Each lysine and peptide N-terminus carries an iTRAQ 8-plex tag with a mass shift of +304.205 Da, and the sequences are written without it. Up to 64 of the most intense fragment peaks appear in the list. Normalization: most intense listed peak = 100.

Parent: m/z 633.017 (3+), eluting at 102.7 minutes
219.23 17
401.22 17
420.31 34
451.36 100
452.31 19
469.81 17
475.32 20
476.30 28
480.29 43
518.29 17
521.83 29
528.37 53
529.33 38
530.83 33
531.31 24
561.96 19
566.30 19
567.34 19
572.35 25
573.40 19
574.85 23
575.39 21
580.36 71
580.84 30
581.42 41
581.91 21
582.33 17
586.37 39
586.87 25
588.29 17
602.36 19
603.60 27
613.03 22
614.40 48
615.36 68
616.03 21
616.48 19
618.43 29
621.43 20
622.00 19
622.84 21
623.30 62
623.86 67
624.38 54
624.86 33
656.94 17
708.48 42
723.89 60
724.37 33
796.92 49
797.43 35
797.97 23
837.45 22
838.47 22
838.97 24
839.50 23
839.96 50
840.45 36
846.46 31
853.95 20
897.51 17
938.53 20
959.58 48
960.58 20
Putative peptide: DPLSEITEQEK - 99%
Modifications: only the fixed ones
Elemental formula: C68[13C]14H137N19[15N]2O29
Calculated monoisotopic mass: 1896.0301 Da
Intensity explained: 32%
Backbone bonds with an ion: 7 of 10
Protein match: Phosphatidylinositol 4,5-bisphosphate 3-kinase catalytic subunit alpha isoform (Pik3ca, P42337)
Neutral mass: 1896.029 Da
Residues the ladder does not order: P2-E5
Fragment matches:
b1	420.31
y1	451.36
y1 isotope	452.31
y5++	469.81
b6++	480.29
b7-H2O++	521.83
b7++	530.83
y2	580.36
b8-H2O++	586.37
a3	602.36
y3	708.48
b10++	723.89
y4	837.45
b5	846.46
y5	938.53
b6	959.58
b6 isotope	960.58

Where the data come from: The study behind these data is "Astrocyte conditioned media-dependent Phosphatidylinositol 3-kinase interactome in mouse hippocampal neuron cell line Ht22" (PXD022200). Source species: Mus musculus. Sample conditions: strain: Ht22; material: cells; extract: PI3K p85 immunoprecipitate; mixed channels: astrocyte conditioned media x3, cell-free media x3, blocking-peptide negative control. The proteins were cleaved with trypsin. Mass spectrometer Orbitrap Fusion, fragmentation CID. Fragment m/z values are accurate only to about 0.5.